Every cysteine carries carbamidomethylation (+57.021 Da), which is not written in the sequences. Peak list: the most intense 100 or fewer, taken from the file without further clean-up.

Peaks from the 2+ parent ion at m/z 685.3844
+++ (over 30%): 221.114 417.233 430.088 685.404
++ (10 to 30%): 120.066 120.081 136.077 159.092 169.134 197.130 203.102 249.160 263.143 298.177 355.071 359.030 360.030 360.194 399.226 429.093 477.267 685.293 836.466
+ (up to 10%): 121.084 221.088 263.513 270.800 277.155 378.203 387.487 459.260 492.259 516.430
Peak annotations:
m/z 120.066: y1 +T
m/z 221.114: y2 +T
m/z 417.233: y4 +PV
m/z 277.155: b2 +LY
m/z 378.203: b3 +T
m/z 203.102: y2-18
m/z 399.226: y4-18
m/z 360.194: b3-18
m/z 249.160: a2
m/z 298.177: internal PVT
m/z 459.260: internal YVPV
m/z 136.077: Y immonium
Proposed sequence: LYTLVTYVPVTT (fairly confident, 90%)
Modifications: none
Bond coverage: 5 of 11
Organism: Homo sapiens
Precursor neutral mass: 1368.754 Da
Termini: one end was not made by the enzyme
Order not fixed by the main ion series: L1-Y2, L4-V8, P9-V10

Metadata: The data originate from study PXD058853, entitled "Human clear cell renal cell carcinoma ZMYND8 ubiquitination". Sample organism: Homo sapiens. The enzyme used for digestion was trypsin. MS used: LTQ Orbitrap Elite. Note that fragments of known charge are reported as if singly charged.